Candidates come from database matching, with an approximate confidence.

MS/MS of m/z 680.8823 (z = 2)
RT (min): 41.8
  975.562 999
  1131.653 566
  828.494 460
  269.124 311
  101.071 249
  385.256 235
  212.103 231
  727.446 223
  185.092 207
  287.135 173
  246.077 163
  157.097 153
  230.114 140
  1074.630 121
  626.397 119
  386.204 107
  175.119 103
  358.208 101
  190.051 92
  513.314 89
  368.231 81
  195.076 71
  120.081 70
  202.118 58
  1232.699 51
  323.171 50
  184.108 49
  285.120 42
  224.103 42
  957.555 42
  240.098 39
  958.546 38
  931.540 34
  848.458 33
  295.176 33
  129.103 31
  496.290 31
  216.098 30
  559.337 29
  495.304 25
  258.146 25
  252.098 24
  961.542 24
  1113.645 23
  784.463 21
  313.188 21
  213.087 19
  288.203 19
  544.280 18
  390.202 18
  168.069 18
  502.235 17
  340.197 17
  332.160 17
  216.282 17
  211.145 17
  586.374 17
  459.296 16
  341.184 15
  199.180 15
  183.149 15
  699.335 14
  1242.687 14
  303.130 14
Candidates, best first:
  (cam)-ATGVFTTLQPLR (probable)
Bonds covered: 11 of 11
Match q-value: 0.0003
From protein: Fibronectin (Fn1, P11276)
Position in protein: 1077-1088
Protein's organism: Mus musculus
Ions assigned: y1 +R (175.119), y2 +L (288.203), y3 +P (385.256), y4 +Q (513.314), y5 +L (626.397), y6 +T (727.446), y7 +T (828.494), y8 +F (975.562), y9 +V (1074.630), y10 +G (1131.653), y11 +T (1232.699), b2 +(cam)-AT (230.114), b3 +G (287.135), b4 +V (386.204), b8 (848.458), y3-NH3 (368.231), y4-H2O (495.304), y4-NH3 (496.290), y8-H2O (957.555), y10-H2O (1113.645), b2-H2O (212.103), b3-H2O (269.124), a1 (101.071), a2 (202.118), a4 (358.208), int(GV-CO) (129.103), int(GV) (157.097), int(PL-CO) (183.149), int(PL) (211.145), int(TGV) (258.146), Imm-F (120.081)

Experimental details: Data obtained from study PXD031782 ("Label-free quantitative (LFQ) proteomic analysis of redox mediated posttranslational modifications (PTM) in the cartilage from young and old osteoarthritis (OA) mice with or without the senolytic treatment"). The sample is from Mus musculus. Experimental condition: strain: C57BL/6; material: knee joint cartilage; health: osteoarthritis (anterior cruciate ligament transection). The peptides come from proteins digested with trypsin. The mass spectrometer used for acquisition was Q Exactive HF.